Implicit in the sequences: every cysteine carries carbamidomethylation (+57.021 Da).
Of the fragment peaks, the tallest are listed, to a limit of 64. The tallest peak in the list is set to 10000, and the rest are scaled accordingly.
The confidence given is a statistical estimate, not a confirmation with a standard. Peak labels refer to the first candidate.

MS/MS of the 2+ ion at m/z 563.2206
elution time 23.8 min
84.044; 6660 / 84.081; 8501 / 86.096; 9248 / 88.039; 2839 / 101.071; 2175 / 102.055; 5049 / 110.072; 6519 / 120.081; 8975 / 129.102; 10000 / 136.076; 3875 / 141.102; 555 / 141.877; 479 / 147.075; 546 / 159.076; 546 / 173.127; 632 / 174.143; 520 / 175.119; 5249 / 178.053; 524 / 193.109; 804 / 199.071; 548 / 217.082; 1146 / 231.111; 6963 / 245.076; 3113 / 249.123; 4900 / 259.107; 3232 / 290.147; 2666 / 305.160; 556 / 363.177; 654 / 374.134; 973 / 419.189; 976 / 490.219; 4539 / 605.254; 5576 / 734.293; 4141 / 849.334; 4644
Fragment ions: y1 +R 175.119; y2 +D 290.147; y3 +E 419.189; y4 +A 490.219; y5 +D 605.254; y6 +E 734.293; y7 +D 849.334; b2-H2O 259.107; b3-H2O 374.134; a1 102.055; a2 249.123; int(DE-CO) 217.082; int(DE) 245.076; imm(E-H2O) 84.044; imm(D) 88.039; imm(F) 120.081
Likeliest peptide: EFDEDAEDR [0.99]
PTMs: none
Calculated mass: 1124.4258 Da
Bond coverage: 7 of 8
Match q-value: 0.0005
From protein: Septin-9 (Septin9, Q80UG5)

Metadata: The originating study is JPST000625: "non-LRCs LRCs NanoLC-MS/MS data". Sample: Mus musculus. FACS-sorted CD133+CD24– neural progenitor cells by H2B-GFP intensity; proteins digested and analysed by nanoLC-MS/MS on a Q Exactive, two injections per sample. Sample details: material: neural progenitor cells (CD133+CD24–), lateral ganglionic eminence; genotype: Tet-on H2B-GFP transgenic; treatment: doxycycline pulse at E9.5; time: embryonic day 17.5. Protease used: trypsin. The mass spectrometer was Q Exactive.